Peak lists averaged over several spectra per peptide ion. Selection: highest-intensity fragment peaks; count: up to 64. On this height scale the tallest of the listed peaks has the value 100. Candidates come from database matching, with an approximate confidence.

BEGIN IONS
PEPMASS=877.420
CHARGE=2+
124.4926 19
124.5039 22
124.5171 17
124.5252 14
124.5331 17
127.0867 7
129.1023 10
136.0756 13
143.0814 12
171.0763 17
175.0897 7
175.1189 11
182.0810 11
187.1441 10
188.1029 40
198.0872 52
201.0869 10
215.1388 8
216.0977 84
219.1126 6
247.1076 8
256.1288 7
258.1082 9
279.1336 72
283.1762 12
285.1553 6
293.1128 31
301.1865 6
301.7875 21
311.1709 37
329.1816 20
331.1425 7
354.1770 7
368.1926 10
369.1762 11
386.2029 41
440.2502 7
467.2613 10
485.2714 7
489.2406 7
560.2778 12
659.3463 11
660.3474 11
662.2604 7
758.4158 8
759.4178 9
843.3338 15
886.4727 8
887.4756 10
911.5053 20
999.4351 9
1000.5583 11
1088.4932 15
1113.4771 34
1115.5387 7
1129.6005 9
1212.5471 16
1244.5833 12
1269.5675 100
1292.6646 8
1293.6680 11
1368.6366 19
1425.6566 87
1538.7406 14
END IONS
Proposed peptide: NTIGVGVNRPGC[Carbamidomethyl]FAEY
Estimated confidence: near certain, 99%
Modifications: carbamidomethylation on C12
Chemical formula: C76H116N22O24S
Calculated monoisotopic mass: 1752.8254 Da
Share of listed intensity explained: 61%
Source protein: L-threonine 3-dehydrogenase (tdh, P07913)
Organism: Escherichia coli
Order not fixed by the main ion series: N1-T2, P10-E15
Peak annotations: 182.0810 = y_1, 843.3338 = y_7, 999.4351 = y_8, 1113.4771 = y_9, 1212.5471 = y_10, 1269.5675 = y_11, 1368.6366 = y_12, 1425.6566 = y_13, 1538.7406 = y_14, 216.0977 = b_2, 329.1816 = b_3, 386.2029 = b_4, 485.2714 = b_5, 911.5053 = b_9, 293.1128 = y_2-H2O, 198.0872 = b_2-H2O, 311.1709 = b_3-H2O, 368.1926 = b_4-H2O, 369.1762 = b_4-NH3, 467.2613 = b_5-H2O, 188.1029 = a_2, 301.1865 = a_3, 187.1441 = int. TI-CO, 201.0869 = int. AE, 215.1388 = int. TI, 219.1126 = int. FA, 662.2604 = int. PGC[Carbamidomethyl]FAE, 136.0756 = Y immonium

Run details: This sample is of Escherichia coli origin. Acquired with HCD fragmentation.